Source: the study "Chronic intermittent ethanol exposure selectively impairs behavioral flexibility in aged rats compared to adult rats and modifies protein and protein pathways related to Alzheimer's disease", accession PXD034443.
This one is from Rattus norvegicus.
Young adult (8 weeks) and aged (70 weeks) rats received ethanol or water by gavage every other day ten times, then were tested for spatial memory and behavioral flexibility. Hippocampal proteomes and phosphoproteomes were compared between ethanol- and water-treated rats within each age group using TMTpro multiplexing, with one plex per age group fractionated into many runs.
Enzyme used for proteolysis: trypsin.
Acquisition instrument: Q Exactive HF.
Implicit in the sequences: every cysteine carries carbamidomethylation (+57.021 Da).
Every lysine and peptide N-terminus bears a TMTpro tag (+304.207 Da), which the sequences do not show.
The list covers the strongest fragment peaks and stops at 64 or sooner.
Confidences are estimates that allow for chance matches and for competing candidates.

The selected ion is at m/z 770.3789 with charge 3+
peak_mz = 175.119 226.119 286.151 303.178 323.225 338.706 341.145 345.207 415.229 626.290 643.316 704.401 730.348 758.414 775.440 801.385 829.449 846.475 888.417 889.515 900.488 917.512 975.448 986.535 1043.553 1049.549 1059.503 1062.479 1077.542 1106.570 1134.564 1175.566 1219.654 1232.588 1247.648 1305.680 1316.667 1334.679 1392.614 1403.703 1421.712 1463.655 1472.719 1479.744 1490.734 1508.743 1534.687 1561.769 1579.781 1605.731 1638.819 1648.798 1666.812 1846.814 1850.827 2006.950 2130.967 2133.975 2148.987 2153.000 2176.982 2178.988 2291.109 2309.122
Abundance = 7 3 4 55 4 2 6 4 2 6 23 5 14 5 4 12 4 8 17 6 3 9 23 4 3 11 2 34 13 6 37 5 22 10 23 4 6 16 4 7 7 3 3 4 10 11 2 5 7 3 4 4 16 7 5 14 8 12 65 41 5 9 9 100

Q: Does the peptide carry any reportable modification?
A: No, there is none to report.

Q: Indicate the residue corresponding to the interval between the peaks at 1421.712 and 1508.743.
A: Measured gap 87.031 versus residue mass 87.032: a match to serine (S).

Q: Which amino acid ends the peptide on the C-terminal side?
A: R, arginine.

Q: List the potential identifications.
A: RNEAAACGLSSSASPQDQR - 99%

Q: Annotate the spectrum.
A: 175.119 y1, 303.178 y2, 643.316 y5, 730.348 y6, 801.385 y7, 888.417 y8, 975.448 y9, 1062.479 y10, 1175.566 y11, 1232.588 y12, 1392.614 y13, 1463.655 y14, 1534.687 y15, 1605.731 y16, 704.401 b3, 775.440 b4, 846.475 b5, 917.512 b6, 1077.542 b7, 1134.564 b8, 1247.648 b9, 1334.679 b10, 1421.712 b11, 1508.743 b12, 1579.781 b13, 1666.812 b14, 2006.950 b17, 286.151 y2-NH3, 626.290 y5-NH3, 758.414 b4-NH3, 829.449 b5-NH3, 415.229 b5-NH3^2+, 900.488 b6-NH3, 1316.667 b10-H2O, 1403.703 b11-H2O, 1490.734 b12-H2O, 1561.769 b13-H2O, 1648.798 b14-H2O, 1059.503 b18-NH3^2+, 889.515 a6, 1049.549 a7, 1106.570 a8, 1219.654 a9, 1638.819 a14, 2309.122 precursor, 226.119 internal PQ, 341.145 internal PQD

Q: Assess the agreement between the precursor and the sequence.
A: Calc. m/z 770.3790, error -0.1 ppm.

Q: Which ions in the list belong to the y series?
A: y1, y2, y5, y6, y7, y8, y9, y10, y11, y12, y13, y14, y15 and y16.